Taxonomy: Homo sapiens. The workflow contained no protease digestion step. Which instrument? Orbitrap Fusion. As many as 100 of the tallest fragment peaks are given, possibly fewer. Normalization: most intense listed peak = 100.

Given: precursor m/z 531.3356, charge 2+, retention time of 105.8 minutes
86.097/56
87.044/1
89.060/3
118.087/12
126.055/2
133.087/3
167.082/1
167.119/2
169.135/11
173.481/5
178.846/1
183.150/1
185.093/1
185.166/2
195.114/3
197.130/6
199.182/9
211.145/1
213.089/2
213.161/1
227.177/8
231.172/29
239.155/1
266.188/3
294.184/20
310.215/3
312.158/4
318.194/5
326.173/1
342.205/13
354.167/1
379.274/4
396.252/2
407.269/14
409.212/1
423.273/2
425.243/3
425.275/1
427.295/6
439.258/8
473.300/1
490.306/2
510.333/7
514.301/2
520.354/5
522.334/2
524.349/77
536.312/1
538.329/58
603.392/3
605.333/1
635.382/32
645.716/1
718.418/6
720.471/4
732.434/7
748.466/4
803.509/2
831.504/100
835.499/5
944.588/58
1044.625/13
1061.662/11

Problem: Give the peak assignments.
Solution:
mz,ion
118.09,y1 +V
231.17,y2 +L
427.30,y4 +PV
524.35,y5 +P
720.47,y7 +PV
835.50,y8 +D
227.18,b2 +LL
342.21,b3 +D
439.26,b4 +P
538.33,b5 +V
635.38,b6 +P
732.43,b7 +P
831.50,b8 +V
944.59,b9 +L
213.16,y2-18
199.18,a2
510.33,a5
803.51,a8
522.33,prec-18^2
1061.66,prec
167.12,internal PP-28
169.14,internal PV-28
185.09,internal DP-28
195.11,internal PP
197.13,internal PV
213.09,internal DP
294.18,internal PVP
310.22,internal PVL
312.16,internal DPV
326.17,internal LDP
407.27,internal PPVL
409.21,internal DPVP
425.24,internal LDPV
490.31,internal PVPPV
603.39,internal PVPPVL
86.10,L/I immonium

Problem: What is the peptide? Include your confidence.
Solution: LLDPVPPVLV
Match confidence: 99%

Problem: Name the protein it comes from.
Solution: Serine/threonine-protein kinase SIK2 (SIK2, Q9H0K1), residues 427 to 436.

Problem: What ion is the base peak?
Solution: The peak at m/z 831.504 is b8: the first 8 residues (LLDPVPPV), charge 1+.